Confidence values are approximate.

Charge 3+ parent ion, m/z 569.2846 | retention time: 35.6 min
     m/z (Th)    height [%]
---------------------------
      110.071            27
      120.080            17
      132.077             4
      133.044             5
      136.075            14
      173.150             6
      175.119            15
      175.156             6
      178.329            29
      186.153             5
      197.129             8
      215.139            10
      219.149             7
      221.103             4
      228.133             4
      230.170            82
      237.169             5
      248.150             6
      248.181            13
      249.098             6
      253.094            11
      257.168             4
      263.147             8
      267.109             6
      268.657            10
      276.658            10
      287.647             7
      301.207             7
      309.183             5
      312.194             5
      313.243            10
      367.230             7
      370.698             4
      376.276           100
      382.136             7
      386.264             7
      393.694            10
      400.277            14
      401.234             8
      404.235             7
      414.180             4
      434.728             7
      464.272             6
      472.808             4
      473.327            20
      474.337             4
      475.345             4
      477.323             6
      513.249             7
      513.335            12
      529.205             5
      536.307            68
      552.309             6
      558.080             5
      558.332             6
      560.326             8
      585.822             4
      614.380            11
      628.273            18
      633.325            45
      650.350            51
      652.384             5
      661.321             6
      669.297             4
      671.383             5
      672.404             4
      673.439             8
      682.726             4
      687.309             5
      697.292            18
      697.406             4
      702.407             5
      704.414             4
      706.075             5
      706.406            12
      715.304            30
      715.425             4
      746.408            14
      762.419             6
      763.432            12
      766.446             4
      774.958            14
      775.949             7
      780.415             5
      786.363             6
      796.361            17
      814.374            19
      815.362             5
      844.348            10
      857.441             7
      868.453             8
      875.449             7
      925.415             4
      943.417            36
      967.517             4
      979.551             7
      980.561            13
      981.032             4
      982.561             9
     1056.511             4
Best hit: VFEHDSVELNC[Carbamidomethyl]K[TMT6plex] (confidence 0.99)
Formula: C71[13C]4H117N18[15N]O24S
Precursor error: -1.4 ppm
Bond coverage: 8 of 11
Neutral mass: 1704.832 Da
Labelled peaks: 110.071 -> imm. H, 120.080 -> imm. F, 133.044 -> imm. C(cam), 219.149 -> a(2), 228.133 -> internal-LN, 230.170 -> tag ion, 249.098 -> internal-EH-H2O, 253.094 -> internal-HD, 267.109 -> internal-EH, 268.657 -> y(2)^2, 376.276 -> y(1), 382.136 -> internal-EHD, 414.180 -> internal-FEH, 513.249 -> b(4), 529.205 -> internal-FEHD, 536.307 -> y(2), 628.273 -> b(5), 633.325 -> y(3)-NH3, 650.350 -> y(3), 687.309 -> a(6), 697.292 -> b(6)-H2O, 715.304 -> b(6), 746.408 -> y(4)-NH3, 763.432 -> y(4), 796.361 -> b(7)-H2O, 814.374 -> b(7), 875.449 -> y(5)-NH3, 925.415 -> b(8)-H2O, 943.417 -> b(8)

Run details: The sample was taken from Homo sapiens. Experimental condition: material: cultured cells. Enzymatic digestion was performed using trypsin. Spectra were recorded on Orbitrap Fusion Lumos using HCD fragmentation.